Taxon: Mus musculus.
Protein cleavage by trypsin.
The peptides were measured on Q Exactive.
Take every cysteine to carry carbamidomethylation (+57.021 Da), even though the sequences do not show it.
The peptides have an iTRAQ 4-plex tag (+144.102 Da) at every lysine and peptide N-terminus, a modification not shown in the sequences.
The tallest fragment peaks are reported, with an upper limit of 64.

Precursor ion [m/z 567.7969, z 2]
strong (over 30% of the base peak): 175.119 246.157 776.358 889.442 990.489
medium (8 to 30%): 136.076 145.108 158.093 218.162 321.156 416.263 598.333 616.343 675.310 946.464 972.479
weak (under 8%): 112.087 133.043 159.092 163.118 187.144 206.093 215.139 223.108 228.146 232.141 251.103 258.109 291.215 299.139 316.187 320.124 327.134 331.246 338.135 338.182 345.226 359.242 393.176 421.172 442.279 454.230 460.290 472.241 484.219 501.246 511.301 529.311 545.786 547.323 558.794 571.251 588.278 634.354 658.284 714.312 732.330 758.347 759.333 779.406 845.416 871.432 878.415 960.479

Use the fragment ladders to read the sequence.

The precursor appears at m/z 567.7969 with charge 2+; its neutral mass is 1133.579 Da.

Reading the y ions from the C-terminus, with water plus a proton (19.018) as the start:
y1 175.119: +156.101 = R
y2 338.182: +163.063 = Y
y3 501.246: +163.064 = Y
y4 588.278: +87.032 = S
y5 675.310: +87.032 = S
y6 776.358: +101.048 = T
y7 889.442: +113.084 = L/I
Gap from the last y ion to MH+: 245.14 = T with the terminal +144.10

Here is the b series, read from the N-terminus and starting from a proton (1.007):
b1 246.157: +245.150 = T with the terminal +144.10
b2 359.242: +113.085 = L/I
b3 460.290: +101.048 = T
b4 547.323: +87.033 = S
b5 634.354: +87.031 = S
b7 960.479: +326.125 = perhaps Y + Y
MH+ less water exceeds the last b ion by 156.10, corresponding to R

Matched peptide: TITSSYYR. Calculated mass: 1133.584 Da. The ladders do not distinguish L from I.

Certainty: 0.99
Matched peaks:
112.087: imm(R-NH3)
136.076: imm(Y)
145.108: intact tag
158.093: y1-NH3
175.119: y1
187.144: IT-CO internal
215.139: IT internal
218.162: a1
223.108: SY-CO internal
246.157: b1
251.103: SY internal
299.139: YY-CO internal
320.124: SSY-H2O internal
321.156: y2-NH3
327.134: YY internal
331.246: a2
338.135: SSY internal
338.182: y2
359.242: b2
442.279: b3-H2O
460.290: b3
484.219: y3-NH3
501.246: y3
529.311: b4-H2O
547.323: b4
558.794: parent-H2O²⁺
571.251: y4-NH3
588.278: y4
616.343: b5-H2O
634.354: b5
658.284: y5-NH3
675.310: y5
758.347: y6-H2O
759.333: y6-NH3
776.358: y6
779.406: b6-H2O
871.432: y7-H2O
889.442: y7
960.479: b7